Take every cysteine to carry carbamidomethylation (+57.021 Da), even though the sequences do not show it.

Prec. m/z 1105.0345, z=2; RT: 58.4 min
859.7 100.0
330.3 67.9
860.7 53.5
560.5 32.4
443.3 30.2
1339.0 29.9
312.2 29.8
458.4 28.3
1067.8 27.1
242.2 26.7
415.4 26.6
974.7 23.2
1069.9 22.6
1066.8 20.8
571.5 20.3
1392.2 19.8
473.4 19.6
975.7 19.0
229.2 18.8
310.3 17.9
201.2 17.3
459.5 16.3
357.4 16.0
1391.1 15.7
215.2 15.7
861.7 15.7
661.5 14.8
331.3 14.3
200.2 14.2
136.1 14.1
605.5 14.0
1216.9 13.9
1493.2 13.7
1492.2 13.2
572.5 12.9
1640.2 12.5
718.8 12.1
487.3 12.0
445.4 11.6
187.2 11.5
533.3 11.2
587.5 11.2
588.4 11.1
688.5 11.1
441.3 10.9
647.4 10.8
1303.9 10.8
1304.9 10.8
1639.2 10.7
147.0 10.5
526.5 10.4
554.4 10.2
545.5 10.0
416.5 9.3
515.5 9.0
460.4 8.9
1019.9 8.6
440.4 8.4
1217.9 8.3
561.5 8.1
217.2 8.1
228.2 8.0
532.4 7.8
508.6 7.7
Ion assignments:
- 310.3: y2 +YK
- 473.4: y3 +Y
- 560.5: y4 +S
- 661.5: y5 +T
- 859.7: y7 +PT
- 974.7: y8 +D
- 1216.9: y10 +LE
- 1303.9: y11 +S
- 215.2: b2 +IT
- 330.3: b3 +N[+0.9840]
- 443.3: b4 +L
- 571.5: b5 +Q
- 228.2: y3-H2O^2+
- 312.2: b3-H2O
- 554.4: b5-NH3
- 187.2: a2
- 415.4: a4
- 136.1: imm Y
- 561.5: y4 M+1
- 860.7: y7 M+1
- 1217.9: y10 M+1
- 1304.9: y11 M+1
Ranking:
* ITN[+0.9840]LQFTSSLEDPTTSYYK, probability 99%
Mods: deamidation on N3
Calculated monoisotopic mass: 2208.0474 Da
Precursor mass error: +3.2 ppm
Measured neutral mass: 2208.054 Da

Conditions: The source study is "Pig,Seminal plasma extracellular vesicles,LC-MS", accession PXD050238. Derived from Sus scrofa domesticus. Proteomics of seminal plasma extracellular vesicles from boars with extremely high or low sperm motility, to find protein biomarkers related to sperm motility. Twelve boars were studied, six per motility group. The digest was prepared with trypsin. MS2 spectra: HCD, acquired on Orbitrap Fusion. Fragment m/z values are accurate only to about 0.5.